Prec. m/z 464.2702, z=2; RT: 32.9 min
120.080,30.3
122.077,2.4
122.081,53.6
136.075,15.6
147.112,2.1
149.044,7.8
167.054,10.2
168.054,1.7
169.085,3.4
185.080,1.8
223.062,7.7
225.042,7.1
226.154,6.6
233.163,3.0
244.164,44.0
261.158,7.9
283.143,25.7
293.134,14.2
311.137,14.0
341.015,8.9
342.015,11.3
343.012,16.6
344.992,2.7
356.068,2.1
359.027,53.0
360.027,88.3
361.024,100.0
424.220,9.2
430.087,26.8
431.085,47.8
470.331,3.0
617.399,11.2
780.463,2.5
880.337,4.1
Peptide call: FYFLIPK
P(correct): 0.98
Not ruled out: n/a
Molecular formula: C50H70N8O9 | Error: -0.8 ppm | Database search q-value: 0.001 | Species: Spironucleus salmonicida
Matched peaks: 120.080 F immonium | 136.075 Y immonium | 147.112 y1+ | 226.154 y2-H2O+ | 244.164 y2+ | 283.143 a2+ | 311.137 b2+ | 424.220 internal-YFL | 470.331 y4+ | 617.399 y5+ | 780.463 y6+

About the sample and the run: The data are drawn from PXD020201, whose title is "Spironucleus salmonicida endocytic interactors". Sample origin: Spironucleus salmonicida. Recorded for this sample: extract: native anti-HA co-immunoprecipitation eluate. Protease for the digest: trypsin. Tandem mass spectra were obtained on Orbitrap Fusion Lumos.